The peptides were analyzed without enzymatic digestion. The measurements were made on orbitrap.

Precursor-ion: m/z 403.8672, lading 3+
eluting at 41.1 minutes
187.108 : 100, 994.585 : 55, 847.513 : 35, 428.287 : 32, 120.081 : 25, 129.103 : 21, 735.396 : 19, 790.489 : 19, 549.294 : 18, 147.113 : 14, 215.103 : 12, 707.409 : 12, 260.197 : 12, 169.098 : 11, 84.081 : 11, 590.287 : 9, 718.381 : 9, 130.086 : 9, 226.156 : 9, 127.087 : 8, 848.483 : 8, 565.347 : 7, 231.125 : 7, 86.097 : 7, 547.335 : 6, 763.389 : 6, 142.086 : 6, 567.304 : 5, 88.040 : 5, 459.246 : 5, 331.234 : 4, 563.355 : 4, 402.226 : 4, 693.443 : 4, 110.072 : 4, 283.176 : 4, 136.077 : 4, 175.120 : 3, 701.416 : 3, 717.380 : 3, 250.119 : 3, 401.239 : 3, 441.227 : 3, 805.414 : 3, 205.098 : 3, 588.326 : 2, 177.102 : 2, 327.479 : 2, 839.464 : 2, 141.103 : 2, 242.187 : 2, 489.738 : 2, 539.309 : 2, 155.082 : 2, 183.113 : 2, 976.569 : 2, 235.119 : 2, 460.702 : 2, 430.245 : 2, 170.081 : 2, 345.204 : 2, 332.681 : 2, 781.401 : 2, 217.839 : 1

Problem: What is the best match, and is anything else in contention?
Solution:
1. DVNYKMHFR | firm

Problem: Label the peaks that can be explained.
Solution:
m/z 187.108: a2
m/z 120.081: F immonium
m/z 215.103: b2
m/z 84.081: K-NH3 immonium
m/z 590.287: y4
m/z 718.381: y5
m/z 88.040: a1
m/z 459.246: y3
m/z 110.072: H immonium
m/z 136.077: Y immonium
m/z 175.120: y1
m/z 441.227: y6(2+)
m/z 489.738: y7-NH3(2+)
Probable co-eluting peptide: DVFGPKHPALK, 3+, precursor 403.56. Ions: y1 147.113, y2 260.197, y3 331.234, y4 428.287, y5 565.347, y6 693.443, b7 781.401, y7 790.489, y8 847.513, y9 994.585